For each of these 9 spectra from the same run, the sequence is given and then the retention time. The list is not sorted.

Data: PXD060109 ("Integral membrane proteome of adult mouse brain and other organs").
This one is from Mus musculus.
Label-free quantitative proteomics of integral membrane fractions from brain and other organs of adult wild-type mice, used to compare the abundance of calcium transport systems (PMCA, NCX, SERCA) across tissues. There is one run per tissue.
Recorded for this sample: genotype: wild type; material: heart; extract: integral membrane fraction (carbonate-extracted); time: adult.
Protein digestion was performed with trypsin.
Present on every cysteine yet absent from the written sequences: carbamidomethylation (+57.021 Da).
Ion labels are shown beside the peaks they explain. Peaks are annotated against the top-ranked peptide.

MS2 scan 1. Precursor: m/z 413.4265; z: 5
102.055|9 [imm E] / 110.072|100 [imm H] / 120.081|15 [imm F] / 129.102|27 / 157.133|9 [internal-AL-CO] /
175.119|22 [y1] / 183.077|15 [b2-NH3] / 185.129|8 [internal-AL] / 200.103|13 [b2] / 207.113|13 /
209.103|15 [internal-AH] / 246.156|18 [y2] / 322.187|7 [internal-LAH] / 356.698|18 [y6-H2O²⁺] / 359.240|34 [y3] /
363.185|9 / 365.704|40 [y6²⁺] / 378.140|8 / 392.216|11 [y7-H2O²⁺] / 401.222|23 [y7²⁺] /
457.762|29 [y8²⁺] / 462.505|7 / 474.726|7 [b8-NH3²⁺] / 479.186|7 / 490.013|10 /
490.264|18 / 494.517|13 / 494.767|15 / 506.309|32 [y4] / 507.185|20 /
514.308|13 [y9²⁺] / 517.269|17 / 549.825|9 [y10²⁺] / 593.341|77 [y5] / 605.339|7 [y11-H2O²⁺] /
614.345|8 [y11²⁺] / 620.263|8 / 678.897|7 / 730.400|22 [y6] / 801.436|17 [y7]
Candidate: AQEEHIKEALLAHSFLAR
Chance of being right: 0.99
Other possibilities: none in contention
Retention time: 95.7 min

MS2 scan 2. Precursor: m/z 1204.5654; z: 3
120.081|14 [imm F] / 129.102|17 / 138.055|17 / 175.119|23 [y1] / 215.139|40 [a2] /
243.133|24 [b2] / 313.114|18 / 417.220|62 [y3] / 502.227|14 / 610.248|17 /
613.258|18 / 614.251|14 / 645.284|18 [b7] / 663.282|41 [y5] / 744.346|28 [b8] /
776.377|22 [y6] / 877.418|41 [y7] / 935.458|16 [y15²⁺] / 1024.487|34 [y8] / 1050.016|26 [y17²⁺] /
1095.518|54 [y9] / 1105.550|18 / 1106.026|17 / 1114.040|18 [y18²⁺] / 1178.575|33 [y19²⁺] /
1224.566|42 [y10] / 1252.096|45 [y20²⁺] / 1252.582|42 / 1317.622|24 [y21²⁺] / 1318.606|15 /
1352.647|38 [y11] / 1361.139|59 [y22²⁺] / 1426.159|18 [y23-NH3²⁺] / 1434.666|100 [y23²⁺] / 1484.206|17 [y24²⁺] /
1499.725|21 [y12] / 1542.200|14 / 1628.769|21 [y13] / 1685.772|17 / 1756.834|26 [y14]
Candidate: IEGGSSNVFSMFEQTQIQEFKEAFTIMDQNR
Chance of being right: 0.99
Other possibilities: none in contention
Retention time: 142.7 min

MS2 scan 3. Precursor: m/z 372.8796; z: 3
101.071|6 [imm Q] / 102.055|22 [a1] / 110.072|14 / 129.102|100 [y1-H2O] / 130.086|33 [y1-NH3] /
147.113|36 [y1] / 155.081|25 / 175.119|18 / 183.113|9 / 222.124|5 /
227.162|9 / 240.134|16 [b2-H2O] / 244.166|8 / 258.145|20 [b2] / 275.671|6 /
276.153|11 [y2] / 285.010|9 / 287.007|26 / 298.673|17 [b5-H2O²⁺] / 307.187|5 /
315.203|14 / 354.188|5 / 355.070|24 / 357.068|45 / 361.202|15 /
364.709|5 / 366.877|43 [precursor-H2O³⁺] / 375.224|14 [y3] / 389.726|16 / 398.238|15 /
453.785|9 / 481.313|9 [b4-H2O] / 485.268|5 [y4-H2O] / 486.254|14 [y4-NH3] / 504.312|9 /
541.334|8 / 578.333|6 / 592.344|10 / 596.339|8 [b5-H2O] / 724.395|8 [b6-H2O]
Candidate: EKKLDQVEK
Chance of being right: 0.99
Other possibilities: none in contention
Retention time: 19.7 min

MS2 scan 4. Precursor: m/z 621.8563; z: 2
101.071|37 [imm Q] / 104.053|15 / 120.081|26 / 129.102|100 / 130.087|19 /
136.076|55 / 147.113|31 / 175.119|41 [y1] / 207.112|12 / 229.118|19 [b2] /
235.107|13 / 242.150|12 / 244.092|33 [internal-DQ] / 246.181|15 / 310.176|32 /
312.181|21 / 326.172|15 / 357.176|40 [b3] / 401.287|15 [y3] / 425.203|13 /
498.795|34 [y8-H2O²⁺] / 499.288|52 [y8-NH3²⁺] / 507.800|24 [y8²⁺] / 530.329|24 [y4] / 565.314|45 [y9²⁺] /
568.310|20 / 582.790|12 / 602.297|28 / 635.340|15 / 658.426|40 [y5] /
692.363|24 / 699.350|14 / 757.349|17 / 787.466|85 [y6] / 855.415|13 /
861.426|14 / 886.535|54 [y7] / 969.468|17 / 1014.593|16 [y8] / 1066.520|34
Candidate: LDQVEKELLR
Chance of being right: 0.99
Other possibilities: none in contention
Probable second peptide in the scan: VKQDMPPPGGYGPIDYK [z=3] - y1 (147.11); y2 (310.18); y3 (425.20); b5 (602.30); y5 (635.34); y6 (692.36); b6 (699.35); y9 (969.47); y10 (1066.52)
Retention time: 72.4 min

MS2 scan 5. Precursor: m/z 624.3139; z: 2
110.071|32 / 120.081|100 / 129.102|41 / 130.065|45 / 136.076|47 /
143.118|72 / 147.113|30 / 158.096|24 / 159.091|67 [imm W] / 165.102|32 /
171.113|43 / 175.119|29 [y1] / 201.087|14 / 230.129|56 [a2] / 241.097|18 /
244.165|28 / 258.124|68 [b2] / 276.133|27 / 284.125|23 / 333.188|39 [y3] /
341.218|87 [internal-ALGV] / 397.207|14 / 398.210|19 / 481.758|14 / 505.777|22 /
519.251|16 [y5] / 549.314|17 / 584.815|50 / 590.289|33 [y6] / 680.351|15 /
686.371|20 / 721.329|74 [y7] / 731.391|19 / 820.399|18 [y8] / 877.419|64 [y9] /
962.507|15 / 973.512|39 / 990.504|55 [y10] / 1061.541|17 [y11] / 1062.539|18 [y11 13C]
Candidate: WALGVMAADASR
Chance of being right: 0.99
Other possibilities: none in contention
Retention time: 99.0 min

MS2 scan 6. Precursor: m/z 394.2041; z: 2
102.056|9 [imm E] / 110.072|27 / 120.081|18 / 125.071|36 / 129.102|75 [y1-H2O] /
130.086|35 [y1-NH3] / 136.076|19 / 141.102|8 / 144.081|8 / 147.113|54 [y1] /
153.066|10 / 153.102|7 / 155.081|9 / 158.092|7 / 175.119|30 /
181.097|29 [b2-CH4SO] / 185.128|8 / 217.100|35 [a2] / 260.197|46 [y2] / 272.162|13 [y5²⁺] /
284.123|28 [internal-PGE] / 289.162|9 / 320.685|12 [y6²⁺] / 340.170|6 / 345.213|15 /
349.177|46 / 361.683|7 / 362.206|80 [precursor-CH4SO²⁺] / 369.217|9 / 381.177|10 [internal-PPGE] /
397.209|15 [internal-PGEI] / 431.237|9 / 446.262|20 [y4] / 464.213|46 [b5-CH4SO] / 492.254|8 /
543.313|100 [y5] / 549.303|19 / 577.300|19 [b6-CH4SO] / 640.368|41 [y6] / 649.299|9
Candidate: M[+15.9949]PPGEIK
Chance of being right: 0.99
Other possibilities: none in contention
Retention time: 26.8 min

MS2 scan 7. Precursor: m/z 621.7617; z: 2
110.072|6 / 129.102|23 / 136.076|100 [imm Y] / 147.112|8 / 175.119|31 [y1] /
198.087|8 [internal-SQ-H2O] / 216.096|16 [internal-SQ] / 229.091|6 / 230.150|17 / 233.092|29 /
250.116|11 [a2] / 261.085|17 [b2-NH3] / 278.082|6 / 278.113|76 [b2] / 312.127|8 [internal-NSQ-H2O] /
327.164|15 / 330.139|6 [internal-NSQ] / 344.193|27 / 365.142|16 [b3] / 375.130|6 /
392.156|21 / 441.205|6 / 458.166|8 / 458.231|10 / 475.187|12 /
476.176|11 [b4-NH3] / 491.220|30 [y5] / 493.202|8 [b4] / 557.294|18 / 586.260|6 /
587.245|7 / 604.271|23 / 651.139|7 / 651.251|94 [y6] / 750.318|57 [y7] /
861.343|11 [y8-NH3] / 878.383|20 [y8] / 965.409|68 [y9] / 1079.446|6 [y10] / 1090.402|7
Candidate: YNSQVCGGSDR
Chance of being right: 0.99
Other possibilities: none in contention
Retention time: 27.0 min

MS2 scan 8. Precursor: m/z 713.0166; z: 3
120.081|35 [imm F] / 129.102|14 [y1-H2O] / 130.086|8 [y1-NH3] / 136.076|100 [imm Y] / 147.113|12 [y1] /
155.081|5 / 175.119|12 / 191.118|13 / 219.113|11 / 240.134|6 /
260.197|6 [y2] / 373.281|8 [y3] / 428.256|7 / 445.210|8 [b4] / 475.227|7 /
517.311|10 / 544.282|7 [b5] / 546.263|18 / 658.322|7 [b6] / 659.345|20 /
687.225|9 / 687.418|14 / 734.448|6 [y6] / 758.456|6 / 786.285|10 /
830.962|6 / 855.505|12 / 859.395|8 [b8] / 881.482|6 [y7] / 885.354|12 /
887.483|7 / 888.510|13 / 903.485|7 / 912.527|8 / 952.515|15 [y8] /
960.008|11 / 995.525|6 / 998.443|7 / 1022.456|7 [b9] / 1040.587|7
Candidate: SPLM[+15.9949]VNSNYYAM[+15.9949]DFVLIK
Chance of being right: 0.99
Other possibilities: none in contention
Retention time: 123.7 min

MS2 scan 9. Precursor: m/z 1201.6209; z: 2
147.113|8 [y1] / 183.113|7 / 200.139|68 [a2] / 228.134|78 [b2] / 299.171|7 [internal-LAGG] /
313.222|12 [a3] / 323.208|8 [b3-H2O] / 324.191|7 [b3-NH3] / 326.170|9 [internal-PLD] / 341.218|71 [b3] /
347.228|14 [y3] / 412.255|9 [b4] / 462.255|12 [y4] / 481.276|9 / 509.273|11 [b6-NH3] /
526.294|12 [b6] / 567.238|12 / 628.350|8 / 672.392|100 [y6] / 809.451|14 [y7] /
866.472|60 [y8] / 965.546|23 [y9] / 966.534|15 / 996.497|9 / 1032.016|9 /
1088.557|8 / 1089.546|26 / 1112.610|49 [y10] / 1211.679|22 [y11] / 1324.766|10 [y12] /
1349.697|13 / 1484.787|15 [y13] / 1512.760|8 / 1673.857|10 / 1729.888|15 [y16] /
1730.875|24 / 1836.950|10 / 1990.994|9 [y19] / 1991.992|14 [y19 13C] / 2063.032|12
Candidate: NLLAGGFGGMCLVFVGHPLDTVK
Chance of being right: 0.99
Other possibilities: none in contention
Retention time: 135.5 min